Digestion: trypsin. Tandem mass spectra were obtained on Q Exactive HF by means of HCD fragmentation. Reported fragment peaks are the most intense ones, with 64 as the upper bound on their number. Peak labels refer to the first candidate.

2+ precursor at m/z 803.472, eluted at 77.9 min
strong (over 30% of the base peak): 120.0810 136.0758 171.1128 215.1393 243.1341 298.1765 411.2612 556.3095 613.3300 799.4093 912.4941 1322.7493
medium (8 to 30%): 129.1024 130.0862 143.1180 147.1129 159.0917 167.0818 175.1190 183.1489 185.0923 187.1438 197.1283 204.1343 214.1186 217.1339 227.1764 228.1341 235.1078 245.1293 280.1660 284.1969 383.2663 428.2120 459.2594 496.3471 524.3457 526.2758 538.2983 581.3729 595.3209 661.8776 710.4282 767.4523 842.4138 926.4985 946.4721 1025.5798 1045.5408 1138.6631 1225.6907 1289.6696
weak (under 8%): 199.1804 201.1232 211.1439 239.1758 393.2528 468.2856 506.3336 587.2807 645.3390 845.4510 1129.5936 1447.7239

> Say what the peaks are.
- 147.1129: y1 +K
- 204.1343: y2 +G
- 459.2594: y5 +PGT
- 556.3095: y6 +P
- 613.3300: y7 +G
- 799.4093: y8 +W
- 912.4941: y9 +L
- 1025.5798: y10 +I
- 1138.6631: y11 +L
- 1225.6907: y12 +S
- 1322.7493: y13 +P
- 661.8776: y13 2+
- 171.1128: b2 +GI
- 284.1969: b3 +I
- 468.2856: b5 +PS
- 129.1024: y1-H2O
- 130.0862: y1-NH3
- 538.2983: y6-H2O
- 595.3209: y7-H2O
- 143.1180: a2
- 167.0818: int(PS-H2O)
- 183.1489: int(IP-CO)
- 185.0923: int(PS)
- 199.1804: int(II-CO)
- 201.1232: int(SL)
- 211.1439: int(IP)
- 227.1764: int(II)
- 280.1660: int(IPS-H2O)
- 298.1765: int(IPS)
- 411.2612: int(IIPS)
- 524.3457: int(PSLIL)
- 710.4282: int(PSLILW)
- 159.0917: imm W

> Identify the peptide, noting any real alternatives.
GIIPSLILWGPPGTGK
Conf.: near certain

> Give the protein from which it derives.
Replication-associated recombination protein A (SAMN05192540_1875, A0A1H4N803, Maribacter dokdonensis), residues 37 to 52; it is shared, with other genes numbering 3.

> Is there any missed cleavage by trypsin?
None present.

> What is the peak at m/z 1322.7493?
The annotation at m/z 1322.7493 is y13, which stands for the last 13 residues (PSLILWGPPGTGK), charge 1+.